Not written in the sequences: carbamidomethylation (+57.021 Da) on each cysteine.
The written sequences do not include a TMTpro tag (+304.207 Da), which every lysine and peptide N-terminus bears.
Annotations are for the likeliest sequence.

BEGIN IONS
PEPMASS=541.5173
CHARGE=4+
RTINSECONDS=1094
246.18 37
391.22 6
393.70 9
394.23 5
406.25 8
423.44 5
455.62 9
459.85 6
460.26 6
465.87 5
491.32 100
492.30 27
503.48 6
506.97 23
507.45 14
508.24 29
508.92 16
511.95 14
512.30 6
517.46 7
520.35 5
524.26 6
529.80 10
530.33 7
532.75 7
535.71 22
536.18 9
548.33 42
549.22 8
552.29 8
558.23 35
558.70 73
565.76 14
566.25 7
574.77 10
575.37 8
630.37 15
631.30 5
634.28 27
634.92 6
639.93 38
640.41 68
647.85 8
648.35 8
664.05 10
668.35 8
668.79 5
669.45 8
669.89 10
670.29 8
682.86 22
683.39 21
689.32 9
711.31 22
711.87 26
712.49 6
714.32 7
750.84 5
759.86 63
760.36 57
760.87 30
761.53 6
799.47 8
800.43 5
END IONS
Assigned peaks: 246.18 (y2 +AR); 630.37 (y6); 393.70 (y7 2+ +R); 508.24 (y10 2+ +GGD); 634.28 (y12 2+ +HD); 682.86 (y13 2+ +P); 711.31 (y14 2+ +G); 759.86 (y15 2+ +P); 558.70 (y17 3+ +GP); 491.32 (b2 +AD); 548.33 (b3 +G); 799.47 (b6 +PPG); 574.77 (b9 2+ +PHD); 689.32 (b12 2+ +GGD); 640.41 (b17 3+); 530.33 (b3-H2O); 520.35 (a3); 565.76 (y11 2+ or b9-H2O 2+); 492.30 (b2 isotope); 549.22 (b3 isotope); 631.30 (y6 isotope); 800.43 (b6 isotope)
Peptide call: ADGPPGPHDGGDRPSAEAR (prob. 99%)
Modifications: only the fixed ones
Elemental formula: C83[13C]7H140N28[15N]2O32
Share of listed intensity explained: 54%
Bonds covered: 10 of 18
Protein's organism: Homo sapiens
Neutral mass: 2162.040 Da
Order not fixed by the main ion series: A1-D2, H8-D9, G10-D12, P14-E17, A18-R19

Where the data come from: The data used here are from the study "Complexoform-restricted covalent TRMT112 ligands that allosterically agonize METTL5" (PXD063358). The sample under study is from Homo sapiens. Sample details: strain: Ramos; material: cells; extract: streptavidin enrichment of probe-labelled proteins (protein-directed ABPP); method: TMT multiplex, MS3, Orbitrap; multiplexed conditions: DMSO or competitors FWG-1A, FWG-1B, FWG-2A, FWG-2B (50 µM, 3 h) followed by alkyne probes FWG-3A, FWG-3B, FWG-4A, FWG-4B (10 µM, 1 h); fraction: 03. For digestion, trypsin was used. The spectra were recorded with CID fragmentation. Fragment masses are of low resolution, good to about 0.5 m/z.